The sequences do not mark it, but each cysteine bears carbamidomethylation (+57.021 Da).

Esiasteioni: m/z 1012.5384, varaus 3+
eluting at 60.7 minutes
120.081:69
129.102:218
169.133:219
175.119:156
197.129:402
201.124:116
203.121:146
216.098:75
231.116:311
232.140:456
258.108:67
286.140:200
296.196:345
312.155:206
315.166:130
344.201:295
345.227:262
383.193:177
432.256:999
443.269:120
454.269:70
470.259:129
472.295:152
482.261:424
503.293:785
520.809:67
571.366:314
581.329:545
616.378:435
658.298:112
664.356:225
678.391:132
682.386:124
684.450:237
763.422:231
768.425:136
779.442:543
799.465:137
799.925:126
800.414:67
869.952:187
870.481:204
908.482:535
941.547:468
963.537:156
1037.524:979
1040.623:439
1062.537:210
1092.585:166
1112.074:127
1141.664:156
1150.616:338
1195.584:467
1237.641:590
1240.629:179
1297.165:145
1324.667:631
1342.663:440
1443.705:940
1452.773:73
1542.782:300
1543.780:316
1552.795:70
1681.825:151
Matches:
1. KVMLVIDAAVTNVEDLSSLEEYLASLGR, 0.99
Formula: C133H223N33O45S
Calculated mass: 3034.5897 Da
Mass error: +1.2 ppm
Share of listed intensity explained: 56%
Cleavages seen: 21 of 27
Source protein: Neuroglobin (NGB, Q9NPG2)
Protein positions: 67-94
Organism: Homo sapiens
Precursor neutral mass: 3034.593 Da
Residues whose order the peaks leave open: K1-L4, D7-A9, N12-V13
Marked peaks: 175.12 -> y1, 201.12 -> int VT, 203.12 -> int VM-CO, 216.10 -> int TN, 231.12 -> int VM, 232.14 -> y2, 258.11 -> int DAA, 315.17 -> int VTN, 344.20 -> int VML, 345.23 -> y3, 432.26 -> y4, 443.27 -> int VMLV, 472.30 -> b4, 503.29 -> y5, 520.81 -> b10²⁺, 571.37 -> b5, 616.38 -> y6, 684.45 -> b6, 779.44 -> y7, 799.93 -> b15²⁺, 908.48 -> y8, 941.55 -> b9, 1037.52 -> y9, 1040.62 -> b10, 1141.66 -> b11, 1150.62 -> y10, 1237.64 -> y11, 1324.67 -> y12, 1552.80 -> y14, 1681.83 -> y15

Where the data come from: The sample comes from Homo sapiens. The protease used was trypsin. Tandem mass spectra were obtained by HCD.